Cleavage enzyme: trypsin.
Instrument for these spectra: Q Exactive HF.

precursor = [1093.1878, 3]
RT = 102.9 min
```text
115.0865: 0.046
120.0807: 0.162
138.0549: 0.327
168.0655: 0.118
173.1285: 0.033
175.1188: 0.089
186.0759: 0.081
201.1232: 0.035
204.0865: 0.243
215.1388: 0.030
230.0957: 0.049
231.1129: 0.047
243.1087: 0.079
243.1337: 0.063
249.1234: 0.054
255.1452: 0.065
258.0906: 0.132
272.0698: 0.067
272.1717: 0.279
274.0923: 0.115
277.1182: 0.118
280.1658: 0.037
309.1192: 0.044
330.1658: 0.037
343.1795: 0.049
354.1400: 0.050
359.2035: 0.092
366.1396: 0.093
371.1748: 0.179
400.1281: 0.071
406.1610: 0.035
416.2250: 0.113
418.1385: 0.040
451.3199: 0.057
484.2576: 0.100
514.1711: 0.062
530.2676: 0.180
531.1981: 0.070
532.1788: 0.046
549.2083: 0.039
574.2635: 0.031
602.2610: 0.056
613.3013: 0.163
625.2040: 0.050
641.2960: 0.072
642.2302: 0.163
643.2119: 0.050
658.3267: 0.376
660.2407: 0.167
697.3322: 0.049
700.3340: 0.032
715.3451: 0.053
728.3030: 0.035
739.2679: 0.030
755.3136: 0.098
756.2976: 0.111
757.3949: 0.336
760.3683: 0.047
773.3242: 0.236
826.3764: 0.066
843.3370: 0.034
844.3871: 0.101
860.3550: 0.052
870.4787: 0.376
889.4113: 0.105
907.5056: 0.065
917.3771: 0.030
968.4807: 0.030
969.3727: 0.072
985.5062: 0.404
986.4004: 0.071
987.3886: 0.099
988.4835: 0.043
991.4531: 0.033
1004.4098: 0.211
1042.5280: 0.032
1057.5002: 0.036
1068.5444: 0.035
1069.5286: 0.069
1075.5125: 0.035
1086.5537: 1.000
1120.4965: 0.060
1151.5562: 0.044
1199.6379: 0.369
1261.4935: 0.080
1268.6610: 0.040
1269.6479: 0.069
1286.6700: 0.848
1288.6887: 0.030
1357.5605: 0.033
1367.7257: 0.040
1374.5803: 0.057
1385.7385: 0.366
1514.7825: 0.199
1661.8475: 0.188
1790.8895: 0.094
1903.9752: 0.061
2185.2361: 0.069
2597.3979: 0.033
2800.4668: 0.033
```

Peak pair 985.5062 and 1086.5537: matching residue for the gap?
The separation is 101.0475, consistent with threonine (T) at residue mass 101.0477.

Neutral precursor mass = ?
Taking the proton mass 1.00728 off the m/z and then multiplying by 3 gives 3276.542 Da.

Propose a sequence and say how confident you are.
EC[Carbamidomethyl]QNQISGSPC[Carbamidomethyl]ILEFEVSITDLVQNGSPR
Probability: 0.99

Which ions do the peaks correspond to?
175.1188 y1, 272.1717 y2, 359.2035 y3, 416.2250 y4, 530.2676 y5, 658.3267 y6, 757.3949 y7, 870.4787 y8, 985.5062 y9, 1086.5537 y10, 1199.6379 y11, 1286.6700 y12, 1385.7385 y13, 1514.7825 y14, 1661.8475 y15, 1790.8895 y16, 1903.9752 y17, 418.1385 b3, 532.1788 b4, 660.2407 b5, 773.3242 b6, 860.3550 b7, 917.3771 b8, 1004.4098 b9, 1261.4935 b11, 1374.5803 b12, 255.1452 y2-NH3, 641.2960 y6-NH3, 968.4807 y9-NH3, 1068.5444 y10-H2O, 1069.5286 y10-NH3, 1268.6610 y12-H2O, 1269.6479 y12-NH3, 1367.7257 y13-H2O, 272.0698 b2-H2O, 400.1281 b3-H2O, 514.1711 b4-H2O, 642.2302 b5-H2O, 643.2119 b5-NH3, 755.3136 b6-H2O, 756.2976 b6-NH3, 843.3370 b7-NH3, 986.4004 b9-H2O, 987.3886 b9-NH3, 1357.5605 b12-NH3, 173.1285 internal IS-CO, 201.1232 internal IS, 215.1388 internal IT, 230.0957 internal PC[Carbamidomethyl]-CO, 243.1087 internal QN, 243.1337 internal LE, 249.1234 internal EF-CO, 258.0906 internal PC[Carbamidomethyl], 277.1182 internal EF, 330.1658 internal ITD, 371.1748 internal PC[Carbamidomethyl]I, 406.1610 internal EFE, 484.2576 internal PC[Carbamidomethyl]IL, 531.1981 internal C[Carbamidomethyl]QNQ, 613.3013 internal PC[Carbamidomethyl]ILE, 760.3683 internal PC[Carbamidomethyl]ILEF, 120.0807 immonium F

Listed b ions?
b3, b4, b5, b6, b7, b8, b9, b11 and b12.

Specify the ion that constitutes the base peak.
Identity of m/z 1086.5537: y10 - the last 10 residues (TDLVQNGSPR), charge 1+.